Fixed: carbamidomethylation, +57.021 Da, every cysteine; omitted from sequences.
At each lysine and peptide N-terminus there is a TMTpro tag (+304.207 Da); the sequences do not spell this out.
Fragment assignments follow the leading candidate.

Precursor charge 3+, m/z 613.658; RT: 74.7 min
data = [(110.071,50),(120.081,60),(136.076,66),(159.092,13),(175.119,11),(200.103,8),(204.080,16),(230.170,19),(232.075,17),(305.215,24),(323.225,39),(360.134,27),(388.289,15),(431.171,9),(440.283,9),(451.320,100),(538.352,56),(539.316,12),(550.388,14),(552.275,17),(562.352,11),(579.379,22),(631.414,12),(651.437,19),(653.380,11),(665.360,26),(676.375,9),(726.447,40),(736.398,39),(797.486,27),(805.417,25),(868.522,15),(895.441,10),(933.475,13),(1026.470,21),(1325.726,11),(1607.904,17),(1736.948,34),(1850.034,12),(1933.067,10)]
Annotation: 451.32 (y1+ +K), 538.35 (y2+ +S), 651.44 (y3+ +L), 552.28 (b2+ +CS), 665.36 (b3+ +L), 736.40 (b4+ +A), 136.08 (immonium Y), 305.22 (intact tag)
Interpretation: CSLACEYLSK
Est. probability: 99%
Chemical formula: C67[13C]14H133N15[15N]4O24S2
Calculated monoisotopic mass: 1837.9563 Da
Bonds covered: 6 of 9
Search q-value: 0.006
Precursor neutral mass: 1837.952 Da
Residues the ladder does not order: C1-S2, C5-Y7

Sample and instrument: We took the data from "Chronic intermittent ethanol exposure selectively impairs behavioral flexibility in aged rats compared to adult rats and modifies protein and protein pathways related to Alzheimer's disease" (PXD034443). Taxon: Rattus norvegicus. Conditions of this sample: material: hippocampus; time: young adult (8 weeks old at start); tmt mix: ethanol gavage and water gavage rats; fraction: 6. The sample was digested using trypsin. Acquisition was done on Q Exactive HF.